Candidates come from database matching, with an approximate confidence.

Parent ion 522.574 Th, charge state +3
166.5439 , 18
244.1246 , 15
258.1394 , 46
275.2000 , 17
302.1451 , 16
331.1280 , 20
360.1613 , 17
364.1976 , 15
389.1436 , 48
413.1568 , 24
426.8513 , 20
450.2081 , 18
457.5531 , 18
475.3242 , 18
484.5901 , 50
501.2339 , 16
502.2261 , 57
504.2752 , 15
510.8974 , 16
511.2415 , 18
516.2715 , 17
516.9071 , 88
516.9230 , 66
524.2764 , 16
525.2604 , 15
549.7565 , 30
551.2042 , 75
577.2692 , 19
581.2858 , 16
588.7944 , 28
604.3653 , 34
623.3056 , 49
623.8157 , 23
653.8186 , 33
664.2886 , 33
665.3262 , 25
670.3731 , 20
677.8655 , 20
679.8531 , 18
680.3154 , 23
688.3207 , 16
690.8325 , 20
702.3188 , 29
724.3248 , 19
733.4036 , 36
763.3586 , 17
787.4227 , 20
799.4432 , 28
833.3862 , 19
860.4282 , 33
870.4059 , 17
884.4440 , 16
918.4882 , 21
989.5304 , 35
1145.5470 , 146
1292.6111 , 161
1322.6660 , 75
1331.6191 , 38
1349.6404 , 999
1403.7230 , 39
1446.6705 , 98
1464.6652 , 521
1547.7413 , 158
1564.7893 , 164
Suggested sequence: TDGFERPVLC(+57.02)DEK
Match probability: 99%
Modified residues: carbamidomethylation on C10
Explained intensity: 59%
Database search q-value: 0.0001
Measured neutral mass: 1564.700 Da
Matched peaks: 551.2042 [y4] | 664.2886 [y5] | 763.3586 [y6] | 1145.5470 [y9] | 1292.6111 [y10] | 1349.6404 [y11] | 1464.6652 [y12] | 258.1394 [y2-H2O] | 1331.6191 [y11-H2O] | 1446.6705 [y12-H2O] | 724.3248 [y12-NH3++] | 516.9071 [p-NH3+++] | 389.1436 [int LC(+57.02)D]

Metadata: The protease here was trypsin.